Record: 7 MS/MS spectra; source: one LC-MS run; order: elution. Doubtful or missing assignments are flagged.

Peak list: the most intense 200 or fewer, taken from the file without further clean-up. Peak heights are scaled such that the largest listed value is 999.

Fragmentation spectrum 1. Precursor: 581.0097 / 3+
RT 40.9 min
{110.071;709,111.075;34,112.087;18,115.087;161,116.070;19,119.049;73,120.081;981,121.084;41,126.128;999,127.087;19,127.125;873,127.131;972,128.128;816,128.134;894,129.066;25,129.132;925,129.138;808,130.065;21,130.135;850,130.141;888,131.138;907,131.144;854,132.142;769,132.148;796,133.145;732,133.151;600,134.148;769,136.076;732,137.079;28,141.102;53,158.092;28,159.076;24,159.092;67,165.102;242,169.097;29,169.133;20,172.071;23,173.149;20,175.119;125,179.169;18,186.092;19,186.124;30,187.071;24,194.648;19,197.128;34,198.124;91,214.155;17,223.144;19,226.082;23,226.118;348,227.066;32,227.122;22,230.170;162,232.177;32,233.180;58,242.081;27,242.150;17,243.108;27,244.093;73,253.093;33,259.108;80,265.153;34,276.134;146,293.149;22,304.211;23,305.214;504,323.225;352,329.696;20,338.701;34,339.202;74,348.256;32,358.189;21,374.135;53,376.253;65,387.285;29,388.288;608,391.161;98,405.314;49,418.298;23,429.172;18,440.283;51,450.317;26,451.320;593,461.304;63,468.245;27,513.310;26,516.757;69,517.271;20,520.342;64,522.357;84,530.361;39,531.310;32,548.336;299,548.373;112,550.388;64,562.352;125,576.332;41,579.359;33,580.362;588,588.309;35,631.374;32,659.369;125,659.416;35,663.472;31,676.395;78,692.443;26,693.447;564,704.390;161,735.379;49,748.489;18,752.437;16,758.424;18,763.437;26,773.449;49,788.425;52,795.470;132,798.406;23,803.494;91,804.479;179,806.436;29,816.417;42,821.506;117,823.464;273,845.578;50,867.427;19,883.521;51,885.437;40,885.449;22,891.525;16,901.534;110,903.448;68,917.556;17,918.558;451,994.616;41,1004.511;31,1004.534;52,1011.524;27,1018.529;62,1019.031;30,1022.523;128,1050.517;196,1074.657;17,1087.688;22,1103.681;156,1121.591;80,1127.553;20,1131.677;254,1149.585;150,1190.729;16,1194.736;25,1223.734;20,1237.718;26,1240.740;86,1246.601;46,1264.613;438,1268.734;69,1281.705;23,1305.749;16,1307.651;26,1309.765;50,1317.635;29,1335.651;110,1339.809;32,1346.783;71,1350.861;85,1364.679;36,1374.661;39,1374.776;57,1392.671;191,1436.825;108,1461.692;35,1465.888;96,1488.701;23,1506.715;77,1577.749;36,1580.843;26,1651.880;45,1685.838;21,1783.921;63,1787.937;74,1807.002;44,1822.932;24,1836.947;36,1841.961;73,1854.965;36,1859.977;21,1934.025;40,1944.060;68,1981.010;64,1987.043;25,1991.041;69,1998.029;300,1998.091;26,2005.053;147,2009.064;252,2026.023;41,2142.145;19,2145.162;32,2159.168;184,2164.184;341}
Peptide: FQDK[TMTpro]PQLEK[TMTpro]
Estimated probability: 0.99
Molecular formula: C67[13C]14H131N15[15N]4O22
Annotation: 120.081 is imm(F), 121.084 is imm(F) isotope, 126.128 is reporter ion, 127.125 is reporter ion, 127.131 is reporter ion, 128.128 is reporter ion, 128.134 is reporter ion, 129.132 is reporter ion, 129.138 is reporter ion, 130.135 is reporter ion, 130.141 is reporter ion, 131.138 is reporter ion, 131.144 is reporter ion, 132.142 is reporter ion, 132.148 is reporter ion, 133.145 is reporter ion, 133.151 is reporter ion, 134.148 is reporter ion, 259.108 is b2-NH3, 276.134 is b2, 305.214 is tag ion, 339.202 is int. PQL, 374.135 is b3-NH3, 391.161 is b3, 451.320 is y1, 468.245 is int. PQLE, 562.352 is y2-H2O, 676.395 is int. QDK[TMTpro], 693.447 is y3, 773.449 is int. QDK[TMTpro]P, 795.470 is a4, 803.494 is y4-H2O, 804.479 is y4-NH3, 806.436 is b4-NH3, 821.506 is y4, 823.464 is b4, 901.534 is y5-NH3, 918.558 is y5, 1350.861 is y6, 1465.888 is y7

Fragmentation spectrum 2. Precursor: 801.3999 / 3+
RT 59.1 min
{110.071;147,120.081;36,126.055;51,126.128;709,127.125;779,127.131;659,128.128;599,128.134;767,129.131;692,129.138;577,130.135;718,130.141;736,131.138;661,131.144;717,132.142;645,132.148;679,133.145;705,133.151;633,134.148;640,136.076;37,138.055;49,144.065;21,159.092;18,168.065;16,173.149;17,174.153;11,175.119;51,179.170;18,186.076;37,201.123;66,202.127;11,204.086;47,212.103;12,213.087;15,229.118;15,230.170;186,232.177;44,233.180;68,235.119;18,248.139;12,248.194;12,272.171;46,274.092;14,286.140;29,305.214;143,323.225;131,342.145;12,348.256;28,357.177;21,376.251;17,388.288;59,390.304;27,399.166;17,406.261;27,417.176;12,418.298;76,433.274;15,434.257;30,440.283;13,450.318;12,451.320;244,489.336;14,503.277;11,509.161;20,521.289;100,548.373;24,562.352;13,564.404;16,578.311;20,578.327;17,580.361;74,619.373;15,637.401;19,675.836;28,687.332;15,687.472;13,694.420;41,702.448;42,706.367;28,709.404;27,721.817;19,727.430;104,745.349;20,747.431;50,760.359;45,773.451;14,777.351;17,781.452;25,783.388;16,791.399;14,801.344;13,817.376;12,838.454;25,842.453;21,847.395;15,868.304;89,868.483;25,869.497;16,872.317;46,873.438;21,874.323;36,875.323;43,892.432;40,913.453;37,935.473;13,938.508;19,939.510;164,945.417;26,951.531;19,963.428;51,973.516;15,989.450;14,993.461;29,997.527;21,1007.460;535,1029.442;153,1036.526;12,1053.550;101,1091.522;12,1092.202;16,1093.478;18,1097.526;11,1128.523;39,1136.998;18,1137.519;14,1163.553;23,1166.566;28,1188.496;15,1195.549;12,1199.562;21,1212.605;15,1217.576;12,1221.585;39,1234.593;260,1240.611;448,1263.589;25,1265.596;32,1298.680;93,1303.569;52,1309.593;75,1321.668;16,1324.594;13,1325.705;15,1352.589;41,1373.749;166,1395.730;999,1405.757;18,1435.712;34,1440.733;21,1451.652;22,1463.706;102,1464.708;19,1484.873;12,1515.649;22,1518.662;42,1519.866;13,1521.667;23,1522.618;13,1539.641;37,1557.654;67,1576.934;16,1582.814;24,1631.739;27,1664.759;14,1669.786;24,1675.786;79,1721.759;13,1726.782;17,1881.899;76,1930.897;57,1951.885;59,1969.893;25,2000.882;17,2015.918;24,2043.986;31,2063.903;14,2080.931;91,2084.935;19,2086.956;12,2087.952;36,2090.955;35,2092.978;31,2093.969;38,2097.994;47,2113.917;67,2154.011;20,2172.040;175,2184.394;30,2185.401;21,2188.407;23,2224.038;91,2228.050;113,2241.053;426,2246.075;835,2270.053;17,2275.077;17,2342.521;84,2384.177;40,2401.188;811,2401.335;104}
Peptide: [TMTpro]-TDGQGEDPPEVLEEEK[TMTpro] with a sodium ion in place of a proton (+21.982 Da) (unlocalised)
Estimated probability: 0.90
Annotation: 126.128 is reporter ion, 127.125 is reporter ion, 127.131 is reporter ion, 128.128 is reporter ion, 128.134 is reporter ion, 129.131 is reporter ion, 129.138 is reporter ion, 130.135 is reporter ion, 130.141 is reporter ion, 131.138 is reporter ion, 131.144 is reporter ion, 132.142 is reporter ion, 132.148 is reporter ion, 133.145 is reporter ion, 133.151 is reporter ion, 134.148 is reporter ion, 305.214 is tag ion, 406.261 is b1, 451.320 is y1, 503.277 is b2-H2O, 521.289 is b2, 562.352 is y2-H2O, 578.311 is b3, 580.361 is y2, 687.332 is int. PPE[Cation:Na]VLE, 706.367 is b4, 709.404 is y3, 838.454 is y4, 892.432 is b6, 951.531 is y5, 989.450 is b7-H2O, 1007.460 is b7, 1298.680 is y8, 1324.594 is a10, 1352.589 is b10, 1395.730 is y9, 1451.652 is b11, 1675.786 is b13-H2O, 1881.899 is y14, 1951.885 is b15

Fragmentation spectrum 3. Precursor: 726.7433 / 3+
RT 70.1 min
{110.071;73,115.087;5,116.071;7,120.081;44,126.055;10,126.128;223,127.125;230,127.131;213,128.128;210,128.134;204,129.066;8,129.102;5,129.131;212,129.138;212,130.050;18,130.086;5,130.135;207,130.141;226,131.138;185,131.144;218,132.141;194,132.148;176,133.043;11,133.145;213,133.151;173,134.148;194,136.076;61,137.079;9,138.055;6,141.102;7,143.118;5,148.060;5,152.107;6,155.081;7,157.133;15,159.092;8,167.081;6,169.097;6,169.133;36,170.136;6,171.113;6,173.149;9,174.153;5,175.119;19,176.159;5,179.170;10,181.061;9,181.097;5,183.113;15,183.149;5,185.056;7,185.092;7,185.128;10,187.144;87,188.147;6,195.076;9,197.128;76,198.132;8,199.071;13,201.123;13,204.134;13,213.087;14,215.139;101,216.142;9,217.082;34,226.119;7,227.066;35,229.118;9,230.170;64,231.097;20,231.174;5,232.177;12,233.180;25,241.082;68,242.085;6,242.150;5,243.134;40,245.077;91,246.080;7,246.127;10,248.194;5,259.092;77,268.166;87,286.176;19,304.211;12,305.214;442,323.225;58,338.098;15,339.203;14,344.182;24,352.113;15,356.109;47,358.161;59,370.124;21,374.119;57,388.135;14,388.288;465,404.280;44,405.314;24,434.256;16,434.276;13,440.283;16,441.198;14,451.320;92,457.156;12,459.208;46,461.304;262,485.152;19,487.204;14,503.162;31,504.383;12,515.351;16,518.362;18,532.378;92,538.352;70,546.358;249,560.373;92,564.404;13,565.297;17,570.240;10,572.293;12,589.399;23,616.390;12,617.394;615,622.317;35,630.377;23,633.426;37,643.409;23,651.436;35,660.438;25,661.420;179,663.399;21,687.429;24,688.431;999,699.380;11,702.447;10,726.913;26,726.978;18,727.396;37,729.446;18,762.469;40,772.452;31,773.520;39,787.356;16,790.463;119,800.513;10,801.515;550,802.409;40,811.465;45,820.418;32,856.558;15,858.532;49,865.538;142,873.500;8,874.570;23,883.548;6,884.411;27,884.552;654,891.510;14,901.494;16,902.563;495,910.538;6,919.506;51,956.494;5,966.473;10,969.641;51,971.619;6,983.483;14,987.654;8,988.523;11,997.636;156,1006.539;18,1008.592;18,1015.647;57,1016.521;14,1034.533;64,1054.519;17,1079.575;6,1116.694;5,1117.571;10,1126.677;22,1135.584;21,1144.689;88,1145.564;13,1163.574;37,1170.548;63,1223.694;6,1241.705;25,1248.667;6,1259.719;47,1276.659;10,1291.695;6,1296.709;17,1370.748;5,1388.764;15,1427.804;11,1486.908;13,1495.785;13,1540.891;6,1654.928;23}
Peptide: [TMTpro]-QLAALTLEDEEE[Dehydrated]VK[TMTpro]
Estimated probability: 0.45
Annotation: 126.128 is reporter ion, 127.125 is reporter ion, 127.131 is reporter ion, 128.128 is reporter ion, 128.134 is reporter ion, 129.131 is reporter ion, 129.138 is reporter ion, 130.135 is reporter ion, 130.141 is reporter ion, 131.138 is reporter ion, 131.144 is reporter ion, 132.141 is reporter ion, 132.148 is reporter ion, 133.145 is reporter ion, 133.151 is reporter ion, 134.148 is reporter ion, 157.133 is int. LA-CO, 185.128 is int. LA, 187.144 is int. LT-CO, 188.147 is int. LT-CO isotope, 197.128 is int. LT-H2O, 198.132 is int. LT-H2O isotope, 213.087 is int. EE[Dehydrated]-CO, 215.139 is int. LT, 216.142 is int. LT isotope, 217.082 is int. ED-CO, 227.066 is int. ED-H2O, 231.097 is int. EE-CO, 241.082 is int. EE[Dehydrated], 242.085 is int. EE[Dehydrated] isotope, 243.134 is int. LE, 245.077 is int. ED, 246.080 is int. ED isotope, 259.092 is int. EE, 268.166 is int. ALT-H2O, 286.176 is int. ALT, 305.214 is tag ion, 344.182 is int. TLE, 352.113 is int. EEE[Dehydrated]-H2O, 356.109 is int. EDE-H2O, 358.161 is int. LED, 370.124 is int. EEE[Dehydrated], 374.119 is int. EDE, 451.320 is y1, 459.208 is int. TLED, 485.152 is int. DEEE[Dehydrated], 487.204 is int. LEDE, 503.162 is int. EDEE, 518.362 is a2, 532.378 is y2-H2O, 546.358 is b2, 589.399 is a3, 617.394 is b3, 643.409 is y3-H2O, 660.438 is a4, 661.420 is y3, 688.431 is b4, 772.452 is y4-H2O, 773.520 is a5, 790.463 is y4, 801.515 is b5, 874.570 is a6, 884.552 is b6-H2O, 901.494 is y5-H2O, 902.563 is b6, 919.506 is y5, 987.654 is a7, 997.636 is b7-H2O, 1015.647 is b7, 1016.521 is y6-H2O, 1034.533 is y6, 1116.694 is a8, 1126.677 is b8-H2O, 1144.689 is b8, 1145.564 is y7-H2O, 1163.574 is y7, 1241.705 is b9-H2O, 1259.719 is b9, 1276.659 is y8, 1370.748 is b10-H2O, 1388.764 is b10

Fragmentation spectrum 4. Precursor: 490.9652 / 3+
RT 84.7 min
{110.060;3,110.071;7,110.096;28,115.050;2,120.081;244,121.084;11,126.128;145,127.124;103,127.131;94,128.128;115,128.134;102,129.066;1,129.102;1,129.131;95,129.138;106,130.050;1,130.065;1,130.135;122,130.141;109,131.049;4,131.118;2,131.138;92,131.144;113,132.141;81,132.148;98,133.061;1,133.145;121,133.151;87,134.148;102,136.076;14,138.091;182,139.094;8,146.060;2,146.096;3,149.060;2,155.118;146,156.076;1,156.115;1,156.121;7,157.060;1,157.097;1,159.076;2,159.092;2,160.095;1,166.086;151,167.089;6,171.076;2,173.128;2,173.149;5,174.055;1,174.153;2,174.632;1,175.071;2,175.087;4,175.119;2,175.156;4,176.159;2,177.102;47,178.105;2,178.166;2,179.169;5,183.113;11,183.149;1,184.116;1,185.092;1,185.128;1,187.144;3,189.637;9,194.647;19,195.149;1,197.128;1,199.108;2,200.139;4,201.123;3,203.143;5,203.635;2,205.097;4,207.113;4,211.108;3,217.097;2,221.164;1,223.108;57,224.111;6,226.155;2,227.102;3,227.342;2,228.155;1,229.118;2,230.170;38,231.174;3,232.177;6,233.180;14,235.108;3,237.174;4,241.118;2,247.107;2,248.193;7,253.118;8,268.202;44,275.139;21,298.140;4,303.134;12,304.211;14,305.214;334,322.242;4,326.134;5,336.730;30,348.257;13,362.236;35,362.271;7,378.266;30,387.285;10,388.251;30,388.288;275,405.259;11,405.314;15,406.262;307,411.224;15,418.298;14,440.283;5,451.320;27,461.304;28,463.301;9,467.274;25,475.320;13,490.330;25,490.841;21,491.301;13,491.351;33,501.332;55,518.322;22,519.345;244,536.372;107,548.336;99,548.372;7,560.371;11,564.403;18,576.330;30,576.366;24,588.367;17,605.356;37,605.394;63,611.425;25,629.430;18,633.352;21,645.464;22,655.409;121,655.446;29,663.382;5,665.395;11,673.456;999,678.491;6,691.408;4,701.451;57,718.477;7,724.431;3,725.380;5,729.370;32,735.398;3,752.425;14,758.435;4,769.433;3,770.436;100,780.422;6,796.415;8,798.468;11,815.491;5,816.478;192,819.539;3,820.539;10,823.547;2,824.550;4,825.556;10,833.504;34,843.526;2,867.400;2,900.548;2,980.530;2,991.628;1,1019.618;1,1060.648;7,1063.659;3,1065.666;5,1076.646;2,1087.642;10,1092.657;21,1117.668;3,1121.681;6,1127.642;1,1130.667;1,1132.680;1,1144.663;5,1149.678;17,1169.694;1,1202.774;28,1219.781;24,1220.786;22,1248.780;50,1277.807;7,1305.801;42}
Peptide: [TMTpro]-TLS[Dehydrated]IDK[TMTpro]GF
Estimated probability: 0.85
Molecular formula: C56[13C]14H113N11[15N]4O18
Annotation: 120.081 is imm(F), 121.084 is imm(F) isotope, 126.128 is reporter ion, 127.124 is reporter ion, 127.131 is reporter ion, 128.128 is reporter ion, 128.134 is reporter ion, 129.131 is reporter ion, 129.138 is reporter ion, 130.135 is reporter ion, 130.141 is reporter ion, 131.138 is reporter ion, 131.144 is reporter ion, 132.141 is reporter ion, 132.148 is reporter ion, 133.145 is reporter ion, 133.151 is reporter ion, 134.148 is reporter ion, 166.086 is y1, 167.089 is y1 isotope, 205.097 is y2-H2O, 223.108 is y2, 224.111 is y2 isotope, 298.140 is int. S[Dehydrated]ID, 305.214 is tag ion, 378.266 is a1, 406.262 is b1, 411.224 is int. LS[Dehydrated]ID, 501.332 is b2-H2O, 519.345 is b2, 560.371 is a3, 588.367 is b3, 605.356 is int. DK[TMTpro]G, 655.409 is y3, 673.456 is a4, 701.451 is b4, 752.425 is y4-H2O, 770.436 is y4, 798.468 is b5-H2O, 816.478 is b5, 1220.786 is a6, 1248.780 is b6, 1277.807 is a7, 1305.801 is b7

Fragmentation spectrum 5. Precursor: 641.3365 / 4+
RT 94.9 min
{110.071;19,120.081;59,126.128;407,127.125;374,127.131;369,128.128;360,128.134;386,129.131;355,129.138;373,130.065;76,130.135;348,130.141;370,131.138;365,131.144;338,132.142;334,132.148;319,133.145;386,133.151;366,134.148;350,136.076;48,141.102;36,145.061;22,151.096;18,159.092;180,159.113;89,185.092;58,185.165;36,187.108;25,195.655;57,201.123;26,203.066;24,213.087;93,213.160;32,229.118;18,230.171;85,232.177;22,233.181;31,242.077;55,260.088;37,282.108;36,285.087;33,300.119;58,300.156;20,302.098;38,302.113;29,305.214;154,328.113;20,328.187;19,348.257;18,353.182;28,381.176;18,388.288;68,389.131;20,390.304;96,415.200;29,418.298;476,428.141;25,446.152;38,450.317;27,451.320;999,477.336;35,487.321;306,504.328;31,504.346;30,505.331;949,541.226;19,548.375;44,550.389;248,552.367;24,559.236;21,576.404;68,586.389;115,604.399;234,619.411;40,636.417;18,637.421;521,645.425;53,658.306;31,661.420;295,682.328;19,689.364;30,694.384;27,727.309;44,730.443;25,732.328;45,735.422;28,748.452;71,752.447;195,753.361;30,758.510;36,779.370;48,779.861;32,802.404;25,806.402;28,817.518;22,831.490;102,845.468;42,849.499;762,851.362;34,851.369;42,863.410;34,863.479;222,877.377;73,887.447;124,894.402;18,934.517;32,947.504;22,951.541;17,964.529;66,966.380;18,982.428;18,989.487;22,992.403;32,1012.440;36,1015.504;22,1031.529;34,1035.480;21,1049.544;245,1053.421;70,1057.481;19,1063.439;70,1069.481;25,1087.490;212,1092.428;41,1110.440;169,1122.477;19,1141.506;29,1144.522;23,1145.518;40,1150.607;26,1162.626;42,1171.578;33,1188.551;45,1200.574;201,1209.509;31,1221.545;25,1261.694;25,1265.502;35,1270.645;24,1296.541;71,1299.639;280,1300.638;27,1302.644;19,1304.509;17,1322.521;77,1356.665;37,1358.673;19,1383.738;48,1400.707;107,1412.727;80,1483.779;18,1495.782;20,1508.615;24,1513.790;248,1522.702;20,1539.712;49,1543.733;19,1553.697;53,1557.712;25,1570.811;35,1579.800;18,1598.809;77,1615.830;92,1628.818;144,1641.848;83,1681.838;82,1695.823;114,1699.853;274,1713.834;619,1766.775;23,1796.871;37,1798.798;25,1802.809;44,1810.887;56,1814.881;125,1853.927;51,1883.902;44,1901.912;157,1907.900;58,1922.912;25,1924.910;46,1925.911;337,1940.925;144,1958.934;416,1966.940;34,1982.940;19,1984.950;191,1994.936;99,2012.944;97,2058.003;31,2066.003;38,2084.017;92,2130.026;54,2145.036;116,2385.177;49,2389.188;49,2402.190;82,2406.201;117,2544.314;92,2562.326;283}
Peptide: none found

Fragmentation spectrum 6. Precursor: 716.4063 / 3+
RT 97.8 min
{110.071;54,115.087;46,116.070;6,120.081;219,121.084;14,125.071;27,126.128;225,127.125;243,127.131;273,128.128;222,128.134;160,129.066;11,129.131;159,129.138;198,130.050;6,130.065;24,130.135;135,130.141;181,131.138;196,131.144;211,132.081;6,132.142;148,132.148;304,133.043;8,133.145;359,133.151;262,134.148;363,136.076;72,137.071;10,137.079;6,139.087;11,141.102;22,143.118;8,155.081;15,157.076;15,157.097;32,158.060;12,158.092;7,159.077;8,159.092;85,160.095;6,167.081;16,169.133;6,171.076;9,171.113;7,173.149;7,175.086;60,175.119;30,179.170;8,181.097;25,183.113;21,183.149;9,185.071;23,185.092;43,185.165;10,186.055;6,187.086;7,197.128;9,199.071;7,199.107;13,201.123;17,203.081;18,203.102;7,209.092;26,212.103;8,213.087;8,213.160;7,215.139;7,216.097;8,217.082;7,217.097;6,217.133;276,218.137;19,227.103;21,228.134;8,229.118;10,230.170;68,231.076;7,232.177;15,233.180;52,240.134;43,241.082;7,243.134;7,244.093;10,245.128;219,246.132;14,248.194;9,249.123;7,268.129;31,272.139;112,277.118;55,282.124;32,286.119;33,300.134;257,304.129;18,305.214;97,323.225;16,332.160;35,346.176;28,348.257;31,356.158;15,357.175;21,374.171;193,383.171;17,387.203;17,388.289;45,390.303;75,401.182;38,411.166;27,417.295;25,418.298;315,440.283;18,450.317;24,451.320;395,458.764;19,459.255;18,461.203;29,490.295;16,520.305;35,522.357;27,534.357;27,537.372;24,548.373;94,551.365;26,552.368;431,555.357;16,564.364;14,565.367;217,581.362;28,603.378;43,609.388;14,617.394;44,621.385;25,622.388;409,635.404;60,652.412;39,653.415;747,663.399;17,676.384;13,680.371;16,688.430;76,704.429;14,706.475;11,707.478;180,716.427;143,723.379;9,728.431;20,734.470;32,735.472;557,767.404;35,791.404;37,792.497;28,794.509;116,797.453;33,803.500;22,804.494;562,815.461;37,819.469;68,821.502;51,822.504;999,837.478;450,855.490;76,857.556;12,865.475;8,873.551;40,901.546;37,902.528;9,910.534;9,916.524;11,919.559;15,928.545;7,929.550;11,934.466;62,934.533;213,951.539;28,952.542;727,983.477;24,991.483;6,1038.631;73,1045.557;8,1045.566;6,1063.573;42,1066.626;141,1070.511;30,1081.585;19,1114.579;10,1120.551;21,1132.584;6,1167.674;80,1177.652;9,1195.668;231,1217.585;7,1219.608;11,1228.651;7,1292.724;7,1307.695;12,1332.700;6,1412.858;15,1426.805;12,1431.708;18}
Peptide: [TMTpro]-LFGLSPFEPW[Oxidation]TTK[TMTpro]
Estimated probability: 0.75
Annotation: 120.081 is imm(F), 121.084 is imm(F) isotope, 126.128 is reporter ion, 127.125 is reporter ion, 127.131 is reporter ion, 128.128 is reporter ion, 128.134 is reporter ion, 129.131 is reporter ion, 129.138 is reporter ion, 130.135 is reporter ion, 130.141 is reporter ion, 131.138 is reporter ion, 131.144 is reporter ion, 132.142 is reporter ion, 132.148 is reporter ion, 133.145 is reporter ion, 133.151 is reporter ion, 134.148 is reporter ion, 143.118 is int. GL-CO, 157.097 is int. SP-CO, 159.092 is imm(W), 160.095 is imm(W) isotope, 167.081 is int. SP-H2O, 171.113 is int. GL, 183.113 is int. LS-H2O, 185.092 is int. SP, 199.107 is int. EP-CO, 201.123 is int. LS, 203.102 is int. TT, 209.092 is int. EP-H2O, 217.133 is int. PF-CO, 218.137 is int. PF-CO isotope, 227.103 is int. EP, 245.128 is int. PF, 246.132 is int. PF isotope, 249.123 is int. FE-CO, 272.139 is int. PW[Oxidation]-CO, 277.118 is int. FE, 286.119 is int. W[Oxidation]T-H2O, 300.134 is int. PW[Oxidation], 304.129 is int. W[Oxidation]T, 305.214 is tag ion, 332.160 is int. SPF, 356.158 is int. PFE-H2O, 374.171 is int. PFE, 383.171 is int. PW[Oxidation]T-H2O, 390.303 is a1, 401.182 is int. PW[Oxidation]T, 418.298 is b1, 451.320 is y1, 461.203 is int. SPFE, 534.357 is y2-H2O, 537.372 is a2, 552.368 is y2, 565.367 is b2, 622.388 is b3, 635.404 is y3-H2O, 653.415 is y3, 707.478 is a4, 735.472 is b4, 794.509 is a5, 804.494 is b5-H2O, 822.504 is b5, 837.478 is y4-H2O, 855.490 is y4, 901.546 is b6-H2O, 919.559 is b6, 934.533 is y5-H2O, 952.542 is y5, 1038.631 is a7, 1063.573 is y6-H2O, 1066.626 is b7, 1081.585 is y6, 1167.674 is a8, 1177.652 is b8-H2O, 1195.668 is b8, 1228.651 is y7, 1292.724 is b9, 1307.695 is y8-H2O

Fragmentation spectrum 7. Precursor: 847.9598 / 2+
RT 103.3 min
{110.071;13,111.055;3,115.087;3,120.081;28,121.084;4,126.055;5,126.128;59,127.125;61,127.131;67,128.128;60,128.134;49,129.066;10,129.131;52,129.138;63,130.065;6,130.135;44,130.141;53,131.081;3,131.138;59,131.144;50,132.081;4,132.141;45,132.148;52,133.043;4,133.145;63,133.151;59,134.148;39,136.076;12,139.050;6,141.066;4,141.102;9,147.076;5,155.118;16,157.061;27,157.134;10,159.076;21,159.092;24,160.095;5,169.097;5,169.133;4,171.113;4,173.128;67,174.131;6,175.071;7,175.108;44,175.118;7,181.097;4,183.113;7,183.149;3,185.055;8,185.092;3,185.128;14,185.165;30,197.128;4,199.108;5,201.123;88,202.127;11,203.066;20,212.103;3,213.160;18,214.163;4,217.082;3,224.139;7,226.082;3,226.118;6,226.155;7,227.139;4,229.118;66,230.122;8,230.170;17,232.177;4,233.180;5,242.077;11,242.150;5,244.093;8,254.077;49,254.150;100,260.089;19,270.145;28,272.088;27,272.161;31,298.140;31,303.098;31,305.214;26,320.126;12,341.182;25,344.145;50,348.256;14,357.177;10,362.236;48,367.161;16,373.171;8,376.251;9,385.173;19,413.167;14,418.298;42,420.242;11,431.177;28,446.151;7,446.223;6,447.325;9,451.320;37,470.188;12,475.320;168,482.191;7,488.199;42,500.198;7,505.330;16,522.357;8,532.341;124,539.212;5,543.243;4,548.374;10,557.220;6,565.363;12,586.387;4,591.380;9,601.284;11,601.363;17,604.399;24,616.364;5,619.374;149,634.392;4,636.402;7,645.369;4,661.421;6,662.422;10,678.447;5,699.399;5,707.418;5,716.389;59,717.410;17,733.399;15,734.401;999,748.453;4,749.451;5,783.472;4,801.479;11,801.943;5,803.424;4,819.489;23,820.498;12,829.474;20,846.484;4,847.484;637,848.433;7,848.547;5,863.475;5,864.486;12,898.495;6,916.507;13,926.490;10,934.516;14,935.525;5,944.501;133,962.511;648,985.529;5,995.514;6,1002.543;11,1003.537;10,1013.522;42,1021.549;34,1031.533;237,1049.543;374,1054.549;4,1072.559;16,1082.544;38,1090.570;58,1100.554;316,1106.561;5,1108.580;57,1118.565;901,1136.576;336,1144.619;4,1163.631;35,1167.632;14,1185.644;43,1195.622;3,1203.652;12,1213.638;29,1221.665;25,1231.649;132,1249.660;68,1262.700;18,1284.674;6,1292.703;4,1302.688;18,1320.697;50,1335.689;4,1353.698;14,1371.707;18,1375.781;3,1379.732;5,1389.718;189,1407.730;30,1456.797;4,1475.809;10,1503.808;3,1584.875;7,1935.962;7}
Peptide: [TMTpro]-GLGSDLDSSLASLVG
Estimated probability: 0.99
Molecular formula: C66[13C]7H124N16[15N]2O27
Annotation: 126.128 is reporter ion, 127.125 is reporter ion, 127.131 is reporter ion, 128.128 is reporter ion, 128.134 is reporter ion, 129.131 is reporter ion, 129.138 is reporter ion, 130.135 is reporter ion, 130.141 is reporter ion, 131.081 is int. AS-CO, 131.138 is reporter ion, 131.144 is reporter ion, 132.141 is reporter ion, 132.148 is reporter ion, 133.145 is reporter ion, 133.151 is reporter ion, 134.148 is reporter ion, 141.066 is int. AS-H2O, 147.076 is int. SS-CO, 157.061 is int. SS-H2O, 157.134 is int. LA-CO, 159.076 is int. AS, 171.113 is int. LG, 173.128 is int. SL-CO, 174.131 is int. SL-CO isotope, 175.071 is int. SS, 175.108 is y2, 183.113 is int. SL-H2O, 185.055 is int. SD-H2O, 185.128 is int. LA, 185.165 is int. LV-CO, 201.123 is int. SL, 202.127 is int. SL isotope, 203.066 is int. SD, 213.160 is int. LV, 214.163 is int. LV isotope, 229.118 is int. DL, 230.122 is int. DL isotope, 242.077 is int. GSD-H2O, 254.150 is int. SLA-H2O, 260.089 is int. GSD, 272.161 is int. SLA, 305.214 is tag ion, 344.145 is int. DLD, 362.236 is b1, 373.171 is int. LGSD, 431.177 is int. SDLD, 447.325 is a2, 475.320 is b2, 532.341 is b3, 591.380 is a4, 601.363 is b4-H2O, 619.374 is b4, 716.389 is b5-H2O, 734.401 is b5, 829.474 is b6-H2O, 934.516 is a7, 935.525 is a7 isotope, 944.501 is b7-H2O, 962.511 is b7, 1021.549 is a8, 1031.533 is b8-H2O, 1049.543 is b8, 1108.580 is a9, 1118.565 is b9-H2O, 1136.576 is b9, 1221.665 is a10, 1231.649 is b10-H2O, 1249.660 is b10, 1292.703 is a11, 1302.688 is b11-H2O, 1320.697 is b11, 1379.732 is a12, 1389.718 is b12-H2O, 1407.730 is b12

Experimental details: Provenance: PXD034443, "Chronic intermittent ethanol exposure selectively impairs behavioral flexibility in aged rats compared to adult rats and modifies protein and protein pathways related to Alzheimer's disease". Derived from Rattus norvegicus. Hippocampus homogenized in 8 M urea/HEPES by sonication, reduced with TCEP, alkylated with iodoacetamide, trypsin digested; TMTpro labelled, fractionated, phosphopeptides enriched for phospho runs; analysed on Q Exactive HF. Sample details: material: hippocampus; time: young adult (8 weeks old at start); tmt mix: ethanol gavage and water gavage rats; fraction: 24. Enzyme: trypsin. For these measurements the instrument was Q Exactive HF.